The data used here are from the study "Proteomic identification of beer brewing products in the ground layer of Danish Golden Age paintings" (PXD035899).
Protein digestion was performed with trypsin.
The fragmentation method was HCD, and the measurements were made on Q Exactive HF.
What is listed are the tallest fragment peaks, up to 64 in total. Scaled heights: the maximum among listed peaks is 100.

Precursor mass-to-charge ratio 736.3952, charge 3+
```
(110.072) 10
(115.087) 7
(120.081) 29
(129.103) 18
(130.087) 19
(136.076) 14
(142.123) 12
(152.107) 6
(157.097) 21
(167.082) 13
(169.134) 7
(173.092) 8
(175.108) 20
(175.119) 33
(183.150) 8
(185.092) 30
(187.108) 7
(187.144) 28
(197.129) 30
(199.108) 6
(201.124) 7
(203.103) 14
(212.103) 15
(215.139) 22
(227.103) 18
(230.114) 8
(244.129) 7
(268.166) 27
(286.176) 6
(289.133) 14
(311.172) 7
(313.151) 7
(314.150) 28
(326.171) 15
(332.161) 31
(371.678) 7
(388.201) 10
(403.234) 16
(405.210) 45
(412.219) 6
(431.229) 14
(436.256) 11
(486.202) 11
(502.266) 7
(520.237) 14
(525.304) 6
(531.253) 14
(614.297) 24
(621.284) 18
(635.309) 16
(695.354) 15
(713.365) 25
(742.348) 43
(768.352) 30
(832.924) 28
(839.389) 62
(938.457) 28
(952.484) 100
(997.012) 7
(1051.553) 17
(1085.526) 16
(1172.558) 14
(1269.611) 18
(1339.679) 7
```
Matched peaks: 175.119 is y_1 +R, 531.253 is y_5, 742.348 is y_7 +PN, 371.678 is y_7^2+, 952.484 is y_9 +PI, 1051.553 is y_10 +V, 1339.679 is y_12 +C[+57.0215]K, 832.924 is y_15^2+ +PEV, 997.012 is y_19^2+, 215.139 is b_2 +LT, 286.176 is b_3 +A, 197.129 is b_2-18, 268.166 is b_3-18, 525.304 is b_6-18, 187.144 is a_2, 212.103 is AAS-18 internal, 230.114 is AAS internal, 244.129 is TAA internal, 326.171 is VPE internal, 388.201 is VC[+57.0215]K internal, 486.202 is PEVC[+57.0215] internal, 614.297 is PEVC[+57.0215]K internal, 713.365 is PEVC[+57.0215]KV internal
Call: LTAASVPEVC[+57.0215]KVPIPNPSGDR
Est. probability: 0.90
Molecular formula: C95H159N27O31S
Mass error: +10.0 ppm
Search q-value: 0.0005
Order not fixed by the main ion series: L1-T2, A4-V6, P7-V9, C10-K11, P13-I14, P15-N16, P17-D20